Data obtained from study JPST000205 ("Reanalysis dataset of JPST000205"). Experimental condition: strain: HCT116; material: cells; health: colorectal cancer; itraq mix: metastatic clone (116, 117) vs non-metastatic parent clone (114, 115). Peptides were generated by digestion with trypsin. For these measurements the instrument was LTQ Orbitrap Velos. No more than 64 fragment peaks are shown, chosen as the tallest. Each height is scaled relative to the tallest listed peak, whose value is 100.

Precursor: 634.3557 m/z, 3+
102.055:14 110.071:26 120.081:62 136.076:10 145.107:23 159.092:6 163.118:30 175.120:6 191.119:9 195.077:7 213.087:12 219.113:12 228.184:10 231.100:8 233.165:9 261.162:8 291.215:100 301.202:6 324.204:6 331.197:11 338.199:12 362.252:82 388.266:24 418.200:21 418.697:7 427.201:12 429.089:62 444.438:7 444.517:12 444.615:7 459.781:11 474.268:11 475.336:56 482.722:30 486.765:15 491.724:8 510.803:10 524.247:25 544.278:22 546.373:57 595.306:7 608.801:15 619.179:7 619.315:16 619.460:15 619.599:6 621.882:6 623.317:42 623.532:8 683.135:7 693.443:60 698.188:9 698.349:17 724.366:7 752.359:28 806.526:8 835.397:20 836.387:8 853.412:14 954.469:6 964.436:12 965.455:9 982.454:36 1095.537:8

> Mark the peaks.
291.215 y1 +K(+144.10) | 362.252 y2 +A | 475.336 y3 +L | 546.373 y4 +A | 693.443 y5 +F | 806.526 y6 +I | 524.247 b3 +(+144.10)-ESY | 623.317 b4 +V | 752.359 b5 +E | 853.412 b6 +T | 982.454 b7 +E | 1095.537 b8 +L | 835.397 b6-18 | 964.436 b7-18 | 724.366 a5 | 191.119 int. FA-28 | 219.113 int. FA | 233.165 int. IF-28 | 261.162 int. IF | 102.055 imm. E | 120.081 imm. F | 136.076 imm. Y

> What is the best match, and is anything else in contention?
(+144.10)-ESYVETELIFALAK(+144.10)
Match probability: 0.99